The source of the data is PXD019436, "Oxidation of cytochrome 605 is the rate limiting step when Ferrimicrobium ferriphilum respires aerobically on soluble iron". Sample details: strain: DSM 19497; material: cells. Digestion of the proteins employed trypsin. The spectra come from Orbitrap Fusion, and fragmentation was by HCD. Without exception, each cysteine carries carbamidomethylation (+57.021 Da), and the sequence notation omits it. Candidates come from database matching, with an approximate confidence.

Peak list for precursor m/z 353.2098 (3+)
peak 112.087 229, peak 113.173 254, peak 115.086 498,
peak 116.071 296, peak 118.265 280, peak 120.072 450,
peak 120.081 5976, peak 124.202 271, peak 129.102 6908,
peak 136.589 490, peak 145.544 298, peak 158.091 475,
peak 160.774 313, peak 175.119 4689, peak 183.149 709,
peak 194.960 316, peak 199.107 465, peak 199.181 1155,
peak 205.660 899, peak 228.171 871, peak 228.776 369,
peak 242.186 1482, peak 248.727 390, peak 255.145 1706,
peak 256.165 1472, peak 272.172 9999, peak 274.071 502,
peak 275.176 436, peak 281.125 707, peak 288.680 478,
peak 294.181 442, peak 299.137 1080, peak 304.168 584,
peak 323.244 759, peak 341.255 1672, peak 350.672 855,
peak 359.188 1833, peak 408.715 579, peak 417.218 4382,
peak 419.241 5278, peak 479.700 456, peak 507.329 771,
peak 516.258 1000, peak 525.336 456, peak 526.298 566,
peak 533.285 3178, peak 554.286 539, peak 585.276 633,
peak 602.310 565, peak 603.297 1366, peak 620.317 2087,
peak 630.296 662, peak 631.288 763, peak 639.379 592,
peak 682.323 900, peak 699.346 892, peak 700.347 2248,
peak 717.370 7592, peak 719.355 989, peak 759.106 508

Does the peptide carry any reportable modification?
The answer is no.

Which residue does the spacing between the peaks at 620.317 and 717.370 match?
Measured gap 97.053 versus residue mass 97.053: a match to proline (P).

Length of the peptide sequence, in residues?
9 amino acid residues.

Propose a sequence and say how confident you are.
{"IKVPSNFPR": "near certain, 99%"}

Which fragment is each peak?
112.09: R-17 immonium | 120.08: F immonium | 136.59: y_2(2+) | 158.09: y_1-17 | 175.12: y_1 | 228.17: int KV | 242.19: b_2 | 255.15: y_2-17 | 272.17: y_2 | 281.13: int PSN-18 | 299.14: int PSN | 323.24: b_3-18 | 341.26: b_3 | 350.67: y_6-17(2+) | 359.19: y_6(2+) | 419.24: y_3 | 507.33: b_5-18 | 516.26: y_4-17 | 525.34: b_5 | 533.29: y_4 | 602.31: y_5-18 | 603.30: y_5-17 | 620.32: y_5 | 639.38: b_6 | 700.35: y_6-17 | 717.37: y_6

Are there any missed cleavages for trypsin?
The chain stayed uncut after K2, which makes 1.